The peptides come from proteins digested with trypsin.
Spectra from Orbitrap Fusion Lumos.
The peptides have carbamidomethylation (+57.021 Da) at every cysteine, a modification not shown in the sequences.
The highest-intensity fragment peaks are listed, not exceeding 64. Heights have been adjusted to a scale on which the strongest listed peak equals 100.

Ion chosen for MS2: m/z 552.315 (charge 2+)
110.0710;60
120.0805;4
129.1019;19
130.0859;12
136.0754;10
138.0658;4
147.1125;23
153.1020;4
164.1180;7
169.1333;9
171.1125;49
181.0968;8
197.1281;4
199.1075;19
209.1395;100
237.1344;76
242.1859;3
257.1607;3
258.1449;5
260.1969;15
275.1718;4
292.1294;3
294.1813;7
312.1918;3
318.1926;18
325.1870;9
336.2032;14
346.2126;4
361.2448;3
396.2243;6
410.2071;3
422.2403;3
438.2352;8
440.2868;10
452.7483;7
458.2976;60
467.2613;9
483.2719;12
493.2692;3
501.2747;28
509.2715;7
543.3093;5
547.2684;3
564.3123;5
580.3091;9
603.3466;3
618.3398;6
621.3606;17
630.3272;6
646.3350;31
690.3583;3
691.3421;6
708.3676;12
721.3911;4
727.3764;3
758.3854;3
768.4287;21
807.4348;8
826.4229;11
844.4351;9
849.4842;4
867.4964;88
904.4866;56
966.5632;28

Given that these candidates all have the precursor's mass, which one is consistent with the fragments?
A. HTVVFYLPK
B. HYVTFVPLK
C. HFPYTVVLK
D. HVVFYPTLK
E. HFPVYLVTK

It is D, HVVFYPTLK.

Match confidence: confident, 99%
Interpreted peaks:
m/z 209.1395: a2
m/z 867.4964: y7
m/z 237.1344: b2
m/z 110.0710: imm H
m/z 458.2976: y4
m/z 171.1125: internal PT-CO
m/z 646.3350: b5
m/z 966.5632: y8
m/z 147.1125: y1
m/z 768.4287: y6
m/z 199.1075: internal PT
m/z 129.1019: y1-H2O
m/z 318.1926: b3-H2O
m/z 621.3606: y5
m/z 260.1969: y2
m/z 336.2032: b3
m/z 130.0859: y1-NH3
m/z 483.2719: b4
m/z 826.4229: b7-H2O
m/z 136.0754: imm Y
m/z 440.2868: y4-H2O
m/z 844.4351: b7
m/z 181.0968: internal PT-H2O
m/z 294.1813: internal PTL-H2O
m/z 618.3398: a5
m/z 543.3093: precursor-H2O++
m/z 120.0805: imm F
m/z 849.4842: y7-H2O
m/z 346.2126: internal VVF
m/z 361.2448: y3
m/z 410.2071: internal VFY
m/z 603.3466: y5-H2O
m/z 312.1918: internal PTL
m/z 242.1859: y2-H2O